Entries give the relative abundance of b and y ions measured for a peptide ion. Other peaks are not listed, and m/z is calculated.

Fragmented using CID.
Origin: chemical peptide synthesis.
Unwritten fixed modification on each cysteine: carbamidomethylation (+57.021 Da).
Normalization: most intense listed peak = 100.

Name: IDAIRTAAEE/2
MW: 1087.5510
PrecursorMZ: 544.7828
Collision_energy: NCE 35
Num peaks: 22
229.118 31 b2
277.103 17 y2
300.155 26 b3
348.140 25 y3
371.216 2 b7++
395.209 3 y7++
406.735 5 b8++
413.239 13 b4
419.177 5 y4
430.727 13 y8++
471.256 50 b9++
488.241 2 y9++
520.225 17 y5
569.341 33 b5
670.388 11 b6
676.326 59 y6
741.425 78 b7
789.410 23 y7
812.462 99 b8
860.447 79 y8
941.505 100 b9
975.474 18 y9

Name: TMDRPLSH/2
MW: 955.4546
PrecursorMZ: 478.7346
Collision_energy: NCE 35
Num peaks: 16
156.077 67 y1
233.095 12 b2
243.109 21 y2
252.615 12 b4++
305.177 19 y5++
348.122 14 b3
356.193 5 y3
362.690 14 y6++
401.200 7 b7++
428.211 19 y7++
453.246 19 y4
504.223 24 b4
609.347 26 y5
714.360 52 b6
724.374 64 y6
801.392 100 b7

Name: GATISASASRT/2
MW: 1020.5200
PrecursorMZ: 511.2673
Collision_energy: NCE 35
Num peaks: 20
230.114 5 b3
276.167 12 y2
296.656 8 y6++
343.198 12 b4
363.199 25 y3
396.714 2 y8++
430.230 10 b5
434.236 77 y4
447.238 10 y9++
451.738 100 b10++
482.757 20 y10++
501.267 25 b6
521.268 30 y5
588.299 8 b7
592.305 25 y6
659.336 15 b8
679.337 45 y7
746.368 10 b9
792.421 5 y8
902.469 58 b10

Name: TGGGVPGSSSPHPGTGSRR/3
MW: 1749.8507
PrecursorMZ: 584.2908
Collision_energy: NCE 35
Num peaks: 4
273.119 2 b4
372.188 14 b5
690.342 100 y14++
796.898 3 y17++